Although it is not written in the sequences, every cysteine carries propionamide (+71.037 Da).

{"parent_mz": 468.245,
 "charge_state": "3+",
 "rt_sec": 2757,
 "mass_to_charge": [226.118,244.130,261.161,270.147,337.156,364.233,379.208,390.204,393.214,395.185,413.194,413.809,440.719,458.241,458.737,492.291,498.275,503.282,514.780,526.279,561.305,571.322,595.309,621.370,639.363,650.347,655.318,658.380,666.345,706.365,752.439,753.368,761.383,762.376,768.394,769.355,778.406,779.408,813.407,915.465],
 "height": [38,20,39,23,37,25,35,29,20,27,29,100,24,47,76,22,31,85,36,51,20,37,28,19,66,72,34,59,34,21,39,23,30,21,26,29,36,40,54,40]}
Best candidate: SCLLHQFIENK, probability 99%
Elemental formula: C62H99N17O18S | Bond coverage: 8 of 10 | Protein: Ras-related protein Rab-4B (RAB4B, P61018) | Residues: 22-32 | Observed mass: 1401.713 Da | Order not fixed by the main ion series: S1-C2, N10-K11
What each peak is: 244.13 y(2)-NH3 | 261.16 y(2) | 364.23 internal LLH | 379.21 internal LHQ | 390.20 y(3) | 413.19 internal HQF | 458.24 y(7)++ | 492.29 internal LLHQ | 503.28 y(4) | 514.78 y(8)++ | 526.28 internal LHQF | 571.32 y(9)++ | 650.35 y(5) | 753.37 b(6) | 761.38 y(6)-NH3 | 778.41 y(6) | 915.47 y(7)

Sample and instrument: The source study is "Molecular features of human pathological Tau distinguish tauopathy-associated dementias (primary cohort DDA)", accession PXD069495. The sample was taken from Homo sapiens. Conditions of this sample: material: cerebral cortex; clinical group: chronic traumatic encephalopathy; extract: sarkosyl-insoluble fraction. Digested with trypsin. Spectra from timsTOF Pro.